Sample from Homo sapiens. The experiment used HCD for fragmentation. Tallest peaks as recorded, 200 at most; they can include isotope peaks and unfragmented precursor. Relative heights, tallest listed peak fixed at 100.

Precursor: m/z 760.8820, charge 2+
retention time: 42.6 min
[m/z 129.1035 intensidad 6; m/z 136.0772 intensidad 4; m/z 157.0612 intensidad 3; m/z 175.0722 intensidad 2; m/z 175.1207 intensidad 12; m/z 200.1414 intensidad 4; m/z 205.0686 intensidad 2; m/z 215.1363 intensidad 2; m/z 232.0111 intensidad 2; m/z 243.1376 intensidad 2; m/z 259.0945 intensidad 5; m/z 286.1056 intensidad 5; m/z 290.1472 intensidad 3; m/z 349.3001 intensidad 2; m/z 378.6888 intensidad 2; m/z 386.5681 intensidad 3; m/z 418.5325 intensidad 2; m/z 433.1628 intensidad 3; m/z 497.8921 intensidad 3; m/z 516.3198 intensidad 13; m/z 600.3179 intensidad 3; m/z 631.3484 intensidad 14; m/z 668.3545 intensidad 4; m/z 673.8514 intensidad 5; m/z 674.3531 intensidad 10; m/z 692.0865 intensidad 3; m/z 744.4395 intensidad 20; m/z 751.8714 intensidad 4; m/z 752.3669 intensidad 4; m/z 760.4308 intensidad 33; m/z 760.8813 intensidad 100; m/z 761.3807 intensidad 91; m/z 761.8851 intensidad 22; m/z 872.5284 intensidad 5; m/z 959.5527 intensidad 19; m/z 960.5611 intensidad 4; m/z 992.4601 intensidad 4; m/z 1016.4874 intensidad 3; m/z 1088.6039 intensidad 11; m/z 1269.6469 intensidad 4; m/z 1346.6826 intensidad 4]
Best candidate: SSEEESKIDLLDR
ID confidence: firm
Other contenders: none
Modified residues: none | Elemental formula: C62H105N17O27 | Monoisotopic mass: 1519.7366 Da | Precursor mass error: +8.5 ppm | Share of listed intensity explained: 79% | Protein's organism: Homo sapiens | Residues the ladder does not order: none
Ions assigned: b2-H2O+ at 157.0612, b2+ at 175.0722, y1+ at 175.1207, EE internal at 259.0945, b3-H2O+ at 286.1056, y2+ at 290.1472, b4+ at 433.1628, y4+ at 516.3198, y10-H2O++ at 600.3179, y5+ at 631.3484, y11++ at 673.8514, y6+ at 744.4395, prec-H2O++ at 751.8714, prec-H2O++ isotope at 752.3669, prec++ at 760.8813, prec++ isotope at 761.3807, prec++ 2nd isotope at 761.8851, y7+ at 872.5284, y8+ at 959.5527, y8+ isotope at 960.5611, y9+ at 1088.6039, y11+ at 1346.6826